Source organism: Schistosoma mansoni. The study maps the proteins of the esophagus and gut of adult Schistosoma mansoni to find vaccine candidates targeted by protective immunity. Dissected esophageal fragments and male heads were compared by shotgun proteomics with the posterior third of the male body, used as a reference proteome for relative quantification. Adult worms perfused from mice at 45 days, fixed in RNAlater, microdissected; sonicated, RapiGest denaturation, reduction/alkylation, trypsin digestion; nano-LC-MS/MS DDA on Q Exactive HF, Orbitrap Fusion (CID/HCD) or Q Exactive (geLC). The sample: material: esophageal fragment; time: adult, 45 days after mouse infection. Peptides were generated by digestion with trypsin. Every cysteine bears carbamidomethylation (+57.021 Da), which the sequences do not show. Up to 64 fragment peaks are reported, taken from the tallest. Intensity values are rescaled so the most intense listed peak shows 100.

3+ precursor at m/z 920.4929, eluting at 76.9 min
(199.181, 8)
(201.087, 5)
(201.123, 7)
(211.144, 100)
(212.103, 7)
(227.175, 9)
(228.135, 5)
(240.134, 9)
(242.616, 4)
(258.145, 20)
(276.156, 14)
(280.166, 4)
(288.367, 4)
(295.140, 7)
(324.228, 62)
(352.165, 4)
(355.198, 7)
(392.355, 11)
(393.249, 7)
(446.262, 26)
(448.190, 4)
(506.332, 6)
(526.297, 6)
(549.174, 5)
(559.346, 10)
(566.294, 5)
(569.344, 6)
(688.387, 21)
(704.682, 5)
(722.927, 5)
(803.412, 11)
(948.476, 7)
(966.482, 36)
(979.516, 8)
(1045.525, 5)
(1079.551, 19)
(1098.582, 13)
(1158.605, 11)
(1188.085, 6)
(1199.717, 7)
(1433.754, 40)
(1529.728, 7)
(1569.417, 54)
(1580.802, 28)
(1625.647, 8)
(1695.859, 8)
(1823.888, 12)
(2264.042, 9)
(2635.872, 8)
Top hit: SIPILINNAGADFPEKIYDELGIEK - very strong, 99%
Modified residues: none
Error: +5.1 ppm
Explained intensity: 50%
Bonds covered: 12 of 24
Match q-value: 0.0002
Neutral mass: 2758.457 Da
Order taken from the database: S1-I2, P3-A9, G10-A11, P14-K16, G22-I23, E24-K25
Fragment annotation:
b(2): 201.123
y(2)-H2O: 258.145
y(2): 276.156
b(3)-H2O: 280.166
internal IPI: 324.228
internal PEK: 355.198
b(4)-H2O: 393.249
y(4): 446.262
b(5)-H2O: 506.332
y(5): 559.346
y(6): 688.387
y(7): 803.412
y(8)-H2O: 948.476
y(8): 966.482
y(9): 1079.551
y(12): 1433.754
y(13): 1580.802
y(14): 1695.859
y(16): 1823.888